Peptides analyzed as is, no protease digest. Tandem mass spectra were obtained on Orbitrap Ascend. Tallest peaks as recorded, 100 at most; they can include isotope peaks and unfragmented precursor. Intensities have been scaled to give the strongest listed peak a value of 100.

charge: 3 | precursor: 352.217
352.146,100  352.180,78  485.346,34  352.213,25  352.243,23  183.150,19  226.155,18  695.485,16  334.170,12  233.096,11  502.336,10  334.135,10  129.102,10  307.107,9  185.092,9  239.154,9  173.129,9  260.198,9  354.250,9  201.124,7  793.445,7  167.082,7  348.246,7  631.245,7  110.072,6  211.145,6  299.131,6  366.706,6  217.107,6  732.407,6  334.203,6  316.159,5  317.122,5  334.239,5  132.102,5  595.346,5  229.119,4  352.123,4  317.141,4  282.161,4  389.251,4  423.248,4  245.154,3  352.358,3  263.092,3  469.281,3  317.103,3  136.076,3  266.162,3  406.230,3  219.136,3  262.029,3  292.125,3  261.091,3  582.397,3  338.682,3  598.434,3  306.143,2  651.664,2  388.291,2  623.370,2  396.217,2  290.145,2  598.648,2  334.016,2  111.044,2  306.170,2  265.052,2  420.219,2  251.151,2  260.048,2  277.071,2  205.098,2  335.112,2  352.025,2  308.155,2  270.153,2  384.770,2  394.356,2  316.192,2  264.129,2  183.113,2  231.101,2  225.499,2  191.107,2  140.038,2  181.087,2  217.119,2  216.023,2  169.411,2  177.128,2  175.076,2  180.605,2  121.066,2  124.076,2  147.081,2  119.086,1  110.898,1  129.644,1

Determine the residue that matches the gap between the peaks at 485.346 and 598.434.
With a residue mass of 113.084, leucine or isoleucine (L/I) matches the gap of 113.088.

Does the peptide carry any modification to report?
None.

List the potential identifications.
VEMPLPKKL
Posterior probability: 0.99

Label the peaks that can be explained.
y1 (132.102); a2 (201.124); b2 (229.119); y2 (260.198); y6(2+) (348.246); int PKK (354.250); y3 (388.291); y8-H2O(2+) (469.281); y4 (485.346); y5 (598.434); y6 (695.485)

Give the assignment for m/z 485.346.
The peak at m/z 485.346 belongs to y4, i.e. the last 4 residues (PKKL), charge 1+.

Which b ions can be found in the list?
b2.

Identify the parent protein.
Nucleoprotein TPR (TPR, P12270), residues 1851 to 1859.